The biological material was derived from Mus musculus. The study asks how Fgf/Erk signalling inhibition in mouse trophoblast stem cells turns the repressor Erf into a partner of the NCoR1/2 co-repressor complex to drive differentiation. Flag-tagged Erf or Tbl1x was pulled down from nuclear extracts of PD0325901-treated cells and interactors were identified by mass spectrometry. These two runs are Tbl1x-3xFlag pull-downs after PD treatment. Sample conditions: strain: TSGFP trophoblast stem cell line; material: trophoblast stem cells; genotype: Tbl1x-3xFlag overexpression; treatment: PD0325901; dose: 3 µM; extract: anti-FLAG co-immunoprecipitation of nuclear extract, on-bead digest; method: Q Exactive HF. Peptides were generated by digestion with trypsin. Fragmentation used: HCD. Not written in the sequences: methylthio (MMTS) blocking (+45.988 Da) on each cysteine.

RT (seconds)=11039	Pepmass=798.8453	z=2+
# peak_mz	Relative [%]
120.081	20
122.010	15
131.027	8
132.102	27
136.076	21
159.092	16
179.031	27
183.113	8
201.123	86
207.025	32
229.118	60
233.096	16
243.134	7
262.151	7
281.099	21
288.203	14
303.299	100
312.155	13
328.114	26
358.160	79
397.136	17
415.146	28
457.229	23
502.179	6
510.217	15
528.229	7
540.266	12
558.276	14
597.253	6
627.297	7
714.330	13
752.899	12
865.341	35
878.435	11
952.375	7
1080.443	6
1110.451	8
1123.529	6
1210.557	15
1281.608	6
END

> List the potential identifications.
DIEVTSSPDDSIGCL, probability 0.99

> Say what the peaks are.
ion	m/z
y1	132.102
int(GC-28)	179.031
a2	201.123
int(GC)	207.025
b2	229.118
int(IE)	243.134
y2	281.099
int(PDD)	328.114
b3	358.160
int(SPDD)	415.146
b4	457.229
int(PDDSI)	528.229
b5-18	540.266
b5	558.276
b6-18	627.297
b7-18	714.330
y8	865.341
y9	952.375

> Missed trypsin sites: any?
No missed sites.